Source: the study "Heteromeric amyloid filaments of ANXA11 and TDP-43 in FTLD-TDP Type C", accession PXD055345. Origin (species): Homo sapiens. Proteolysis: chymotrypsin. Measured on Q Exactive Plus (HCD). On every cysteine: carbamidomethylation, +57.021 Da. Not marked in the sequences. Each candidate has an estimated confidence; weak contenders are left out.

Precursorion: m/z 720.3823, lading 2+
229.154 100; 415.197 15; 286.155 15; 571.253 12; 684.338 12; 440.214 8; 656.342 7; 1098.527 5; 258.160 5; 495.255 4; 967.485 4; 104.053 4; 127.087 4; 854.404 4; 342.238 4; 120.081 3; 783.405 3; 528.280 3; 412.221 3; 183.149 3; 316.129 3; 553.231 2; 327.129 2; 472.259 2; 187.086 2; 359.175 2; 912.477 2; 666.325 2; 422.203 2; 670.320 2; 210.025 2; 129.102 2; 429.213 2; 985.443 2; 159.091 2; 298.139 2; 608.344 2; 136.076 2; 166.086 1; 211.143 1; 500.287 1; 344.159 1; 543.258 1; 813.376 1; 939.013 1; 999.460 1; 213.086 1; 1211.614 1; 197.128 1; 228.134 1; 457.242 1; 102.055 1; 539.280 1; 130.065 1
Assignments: y2 = 229.154 | b3 = 415.197 | b2 = 286.155 | int PDGGLM = 571.253 | int PDGGL = 440.214 | b10 = 1098.527 | a2 = 258.160 | b9 = 967.485 | immonium M = 104.053 | b8 = 854.404 | y3 = 342.238 | b4 = 528.280 | int WE = 316.129 | int PDGG = 327.129 | int GGLM = 359.175 | y9 = 912.477 | int WEI = 429.213 | immonium W = 159.091 | y2-H2O = 211.143 | a4 = 500.287 | int PD = 213.086 | b11 = 1211.614 | int GGL = 228.134 | immonium E = 102.055
Sequence: VWEIPDGGLMLPL [99%]
Mods: none | Chemical formula: C68H106N14O18S | Matched intensity: 73% | Cleavages seen: 7 of 12 | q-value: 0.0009 | From protein: Coronin-1A (CORO1A, P31146) | Protein positions: 108-120 | Precursor neutral mass: 1438.750 Da | Residues the ladder does not order: V1-W2, P5-G8, P12-L13